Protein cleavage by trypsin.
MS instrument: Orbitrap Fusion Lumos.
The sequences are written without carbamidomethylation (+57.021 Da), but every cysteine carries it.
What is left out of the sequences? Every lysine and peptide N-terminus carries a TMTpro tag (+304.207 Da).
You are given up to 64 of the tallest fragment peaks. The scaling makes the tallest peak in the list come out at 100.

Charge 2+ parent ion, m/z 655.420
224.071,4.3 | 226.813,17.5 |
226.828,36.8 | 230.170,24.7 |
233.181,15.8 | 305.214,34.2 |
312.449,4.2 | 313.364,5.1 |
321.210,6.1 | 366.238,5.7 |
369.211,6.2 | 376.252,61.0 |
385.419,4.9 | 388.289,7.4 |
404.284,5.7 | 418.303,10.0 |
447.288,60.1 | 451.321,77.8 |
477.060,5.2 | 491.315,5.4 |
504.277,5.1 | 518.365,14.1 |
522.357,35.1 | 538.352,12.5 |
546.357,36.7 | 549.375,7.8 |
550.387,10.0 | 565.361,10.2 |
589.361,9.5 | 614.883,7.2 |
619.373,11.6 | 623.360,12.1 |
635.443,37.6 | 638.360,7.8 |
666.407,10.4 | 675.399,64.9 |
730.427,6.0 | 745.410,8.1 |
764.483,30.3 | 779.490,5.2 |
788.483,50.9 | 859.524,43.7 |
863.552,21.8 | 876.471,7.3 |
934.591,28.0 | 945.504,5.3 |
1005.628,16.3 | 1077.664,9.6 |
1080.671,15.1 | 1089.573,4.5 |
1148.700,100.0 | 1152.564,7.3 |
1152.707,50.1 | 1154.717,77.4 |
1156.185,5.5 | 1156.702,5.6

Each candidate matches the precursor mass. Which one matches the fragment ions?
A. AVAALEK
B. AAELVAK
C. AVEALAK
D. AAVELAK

Which one? D, AAVELAK. Matches among the b and y ions: 6 for A, 8 for B, 8 for C and 12 for D.

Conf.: 99%
Fragment matches:
451.321 y1
522.357 y2
635.443 y3
764.483 y4
863.552 y5
934.591 y6
376.252 b1
447.288 b2
546.357 b3
675.399 b4
788.483 b5
859.524 b6
518.365 a3
305.214 cleaved tag